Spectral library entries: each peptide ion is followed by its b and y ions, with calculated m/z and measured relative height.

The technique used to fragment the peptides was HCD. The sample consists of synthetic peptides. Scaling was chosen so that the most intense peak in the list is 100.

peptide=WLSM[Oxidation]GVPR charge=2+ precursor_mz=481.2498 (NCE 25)
272.172   76 (y2)
300.171   22 (b2)
331.668   7 (y6²⁺)
371.240   1 (y3)
387.203   3 (b3)
388.210   3 (y7²⁺)
428.262   11 (y4)
575.297   10 (y5)
662.329   100 (y6)
690.328   2 (b6)
775.413   23 (y7)

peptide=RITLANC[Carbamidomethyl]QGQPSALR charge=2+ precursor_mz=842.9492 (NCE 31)
175.119   100 (y1)
270.192   8 (b2)
371.240   8 (b3)
543.325   25 (y5)
555.361   7 (b5)
669.404   13 (b6)
829.435   7 (b7)
856.464   10 (y8)
957.493   11 (b8)
1014.515   9 (b9)
1016.494   10 (y9)
1130.537   13 (y10)
1142.573   61 (b10)
1201.574   19 (y11)
1314.658   11 (y12)
1326.658   7 (b12)
1397.695   8 (b13)
1415.706   17 (y13)
1510.779   18 (b14)
1528.790   21 (y14)

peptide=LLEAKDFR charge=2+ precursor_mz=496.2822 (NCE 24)
227.175   29 (b2)
322.187   100 (y2)
356.218   12 (b3)
383.198   29 (y6²⁺)
437.214   6 (y3)
439.740   35 (y7²⁺)
565.309   12 (y4)
636.346   29 (y5)
670.377   65 (b6)
765.389   59 (y6)

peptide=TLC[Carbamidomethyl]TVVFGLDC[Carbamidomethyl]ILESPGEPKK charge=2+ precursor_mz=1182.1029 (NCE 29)
215.139   29 (b2)
372.261   100 (y3)
375.170   29 (b3)
476.217   43 (b4)
575.286   43 (b5)
655.377   100 (y6)
674.354   29 (b6)
742.409   71 (y7)
871.452   43 (y8)
878.444   14 (b8)
984.536   43 (y9)
1257.651   43 (y11)
1372.678   43 (y12)
1485.762   29 (y13)
1542.783   100 (y14)
1689.852   71 (y15)
1788.920   43 (y16)

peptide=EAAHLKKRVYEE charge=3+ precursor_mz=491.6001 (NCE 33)
148.060   56 (y1)
201.087   10 (b2)
272.124   4 (b3)
277.103   3 (y2)
409.183   17 (b4)
440.166   2 (y3)
467.783   6 (b8²⁺)
476.267   8 (y7²⁺)
517.317   6 (b9²⁺)
522.267   7 (b5)
532.809   15 (y8²⁺)
598.849   48 (b10²⁺)
601.338   66 (y9²⁺)
636.857   53 (y10²⁺)
650.362   4 (b6)
663.370   46 (b11²⁺)
672.375   100 (y11²⁺)
695.336   9 (y5)
823.431   24 (y6)
951.526   30 (y7)
1064.610   25 (y8)

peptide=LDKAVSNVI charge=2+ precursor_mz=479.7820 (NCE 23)
132.102   61 (y1)
229.118   6 (b2)
231.170   15 (y2)
357.213   4 (b3)
364.701   22 (b7²⁺)
414.235   27 (b8²⁺)
428.250   5 (b4)
432.245   7 (y4)
527.319   26 (b5)
614.351   6 (b6)
728.394   100 (b7)
730.446   8 (y7)
827.462   80 (b8)
845.473   8 (y8)

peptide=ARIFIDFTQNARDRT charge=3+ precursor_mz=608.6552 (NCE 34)
228.146   15 (b2)
276.167   25 (y2)
309.670   3 (y5²⁺)
341.230   3 (b3)
358.708   3 (b6²⁺)
366.691   1 (y6²⁺)
391.194   6 (y3)
430.720   3 (y7²⁺)
432.242   3 (b7²⁺)
481.244   3 (y8²⁺)
482.766   4 (b8²⁺)
488.298   16 (b4)
554.778   87 (y9²⁺)
612.292   18 (y10²⁺)
668.834   18 (y11²⁺)
716.409   100 (b6)
742.368   41 (y12²⁺)
774.900   35 (b13²⁺)
798.910   34 (y13²⁺)
863.477   18 (b7)
964.525   7 (b8)
1092.584   3 (b9)

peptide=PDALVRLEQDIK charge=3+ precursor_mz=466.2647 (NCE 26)
147.113   22 (y1)
213.087   23 (b2)
260.197   82 (y2)
284.124   14 (b3)
326.692   2 (b6²⁺)
397.208   7 (b4)
447.756   5 (b8²⁺)
451.259   1 (y7²⁺)
496.277   3 (b5)
500.793   6 (y8²⁺)
503.282   2 (y4)
511.785   5 (b9²⁺)
557.335   10 (y9²⁺)
569.299   100 (b10²⁺)
592.854   54 (y10²⁺)
650.367   100 (y11²⁺)
652.378   2 (b6)
745.409   1 (y6)
894.504   3 (b8)
1137.590   6 (b10)

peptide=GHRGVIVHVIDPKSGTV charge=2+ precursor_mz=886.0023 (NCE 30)
478.283   7 (b9²⁺)
534.825   7 (b10²⁺)
588.335   96 (y6)
592.338   10 (b11²⁺)
620.363   6 (b6)
704.912   9 (b13²⁺)
719.431   10 (b7)
748.428   11 (b14²⁺)
776.939   9 (b15²⁺)
827.463   7 (b16²⁺)
856.490   12 (b8)
955.558   13 (b9)
1068.642   13 (b10)
1183.669   100 (b11)